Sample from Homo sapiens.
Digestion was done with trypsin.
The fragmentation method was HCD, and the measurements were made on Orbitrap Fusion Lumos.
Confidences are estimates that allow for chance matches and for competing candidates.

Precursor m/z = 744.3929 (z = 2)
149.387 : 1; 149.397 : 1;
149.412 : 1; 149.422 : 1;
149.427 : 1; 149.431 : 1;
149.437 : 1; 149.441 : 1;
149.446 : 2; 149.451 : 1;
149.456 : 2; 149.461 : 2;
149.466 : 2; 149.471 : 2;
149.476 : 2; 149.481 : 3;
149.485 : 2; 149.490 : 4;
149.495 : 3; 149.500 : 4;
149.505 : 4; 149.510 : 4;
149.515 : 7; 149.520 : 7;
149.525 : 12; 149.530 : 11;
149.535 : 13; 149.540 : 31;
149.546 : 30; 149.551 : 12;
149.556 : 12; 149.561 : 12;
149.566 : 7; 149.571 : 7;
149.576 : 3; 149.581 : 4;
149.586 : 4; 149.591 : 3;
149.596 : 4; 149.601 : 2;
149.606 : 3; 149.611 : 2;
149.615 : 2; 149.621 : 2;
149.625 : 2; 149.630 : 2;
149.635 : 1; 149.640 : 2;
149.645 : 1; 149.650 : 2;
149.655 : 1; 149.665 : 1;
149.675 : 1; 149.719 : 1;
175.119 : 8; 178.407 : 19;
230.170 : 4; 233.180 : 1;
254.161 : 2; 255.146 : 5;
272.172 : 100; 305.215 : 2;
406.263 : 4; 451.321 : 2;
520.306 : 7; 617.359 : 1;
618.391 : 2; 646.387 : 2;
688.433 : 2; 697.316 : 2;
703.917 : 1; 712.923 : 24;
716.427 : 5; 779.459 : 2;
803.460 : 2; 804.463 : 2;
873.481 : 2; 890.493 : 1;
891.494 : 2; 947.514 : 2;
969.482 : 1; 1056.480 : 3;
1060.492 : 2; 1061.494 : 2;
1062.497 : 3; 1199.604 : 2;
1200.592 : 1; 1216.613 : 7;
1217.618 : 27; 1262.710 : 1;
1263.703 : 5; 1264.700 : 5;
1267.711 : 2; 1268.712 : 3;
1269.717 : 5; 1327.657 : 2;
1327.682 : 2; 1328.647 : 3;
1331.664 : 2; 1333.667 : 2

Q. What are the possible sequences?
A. [TMTpro]-TNPVSSGPGDPR (99%)

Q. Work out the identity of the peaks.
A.
175.119	y1
254.161	y2-H2O
255.146	y2-NH3
272.172	y2
305.215	intact tag
406.263	b1
520.306	b2
617.359	b3
688.433	a4
716.427	b4
803.460	b5
804.463	b5 iso1
890.493	b6
947.514	b7
1216.613	b10